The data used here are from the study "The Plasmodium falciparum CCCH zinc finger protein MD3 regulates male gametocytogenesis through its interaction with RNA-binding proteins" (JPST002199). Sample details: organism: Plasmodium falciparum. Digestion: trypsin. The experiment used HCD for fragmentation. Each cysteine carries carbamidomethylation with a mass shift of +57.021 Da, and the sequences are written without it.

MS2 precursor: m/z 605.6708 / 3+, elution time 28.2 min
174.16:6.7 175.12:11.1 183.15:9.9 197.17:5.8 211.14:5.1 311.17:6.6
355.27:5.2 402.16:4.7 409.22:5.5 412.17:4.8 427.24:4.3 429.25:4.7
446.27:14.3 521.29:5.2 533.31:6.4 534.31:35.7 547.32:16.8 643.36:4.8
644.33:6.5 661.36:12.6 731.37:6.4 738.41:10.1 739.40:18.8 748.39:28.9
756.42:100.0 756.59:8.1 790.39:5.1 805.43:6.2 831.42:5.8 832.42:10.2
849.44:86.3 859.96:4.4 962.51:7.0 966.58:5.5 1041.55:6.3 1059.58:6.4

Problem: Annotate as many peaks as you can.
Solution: y1 +R = 175.12, y4 +GTI = 446.27, y5 +T = 547.32, y6 +N = 661.36, y7 +S = 748.39, y8 +T = 849.44, y10 +PL = 1059.58, b3 +KLI = 355.27, b7 = 756.42, b8(2+) +P = 427.24, b10(2+) +LT = 534.31, y4-17 = 429.25, y6-17 = 644.33, y7-17 = 731.37, b7-17 = 739.40, internal PL-28 = 183.15, internal PL = 211.14, internal GETN = 402.16

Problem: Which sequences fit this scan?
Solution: KLIGETNPLTSNTGTIR (prob. 99%)

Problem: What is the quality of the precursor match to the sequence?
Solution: The expected m/z is 605.6705, making the error +0.4 ppm.

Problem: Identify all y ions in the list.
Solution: y1, y4, y5, y6, y7, y8 and y10.